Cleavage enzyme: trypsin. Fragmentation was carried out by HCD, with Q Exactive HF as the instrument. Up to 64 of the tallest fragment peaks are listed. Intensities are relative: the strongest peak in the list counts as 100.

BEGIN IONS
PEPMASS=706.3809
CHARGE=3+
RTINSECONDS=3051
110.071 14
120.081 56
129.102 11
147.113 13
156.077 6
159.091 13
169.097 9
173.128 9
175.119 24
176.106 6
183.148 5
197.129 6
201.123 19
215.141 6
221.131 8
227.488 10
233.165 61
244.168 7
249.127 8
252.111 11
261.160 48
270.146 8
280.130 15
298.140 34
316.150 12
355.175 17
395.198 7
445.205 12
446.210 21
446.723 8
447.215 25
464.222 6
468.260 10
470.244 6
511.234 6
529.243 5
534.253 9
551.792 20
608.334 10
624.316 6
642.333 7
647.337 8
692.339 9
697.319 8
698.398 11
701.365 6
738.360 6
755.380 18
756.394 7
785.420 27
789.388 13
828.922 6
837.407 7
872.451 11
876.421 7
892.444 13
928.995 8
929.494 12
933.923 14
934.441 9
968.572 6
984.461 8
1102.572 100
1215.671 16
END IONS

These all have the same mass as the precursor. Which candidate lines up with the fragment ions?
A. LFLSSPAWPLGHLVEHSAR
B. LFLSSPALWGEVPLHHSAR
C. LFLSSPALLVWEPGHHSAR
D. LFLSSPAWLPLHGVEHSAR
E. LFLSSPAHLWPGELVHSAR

Which one? D, LFLSSPAWLPLHGVEHSAR. Matched b and y ions stand at 10 for A, 10 for B, 8 for C, 13 for D and 8 for E.

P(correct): 99%
Fragment annotation: imm(H) at 110.071, imm(F) at 120.081, imm(W) at 159.091, int PA at 169.097, int LS-CO at 173.128, y1+ at 175.119, int LS at 201.123, a2+ at 233.165, b2+ at 261.160, int PAW at 355.175, y8++ at 446.723, int PAWL at 468.260, y4+ at 470.244, y10++ at 551.792, y11++ at 608.334, y7-NH3+ at 738.360, y7+ at 755.380, y14++ at 785.420, y16++ at 872.451, y8+ at 892.444, y17++ at 928.995, y17++ M+1 at 929.494, y10+ at 1102.572, y11+ at 1215.671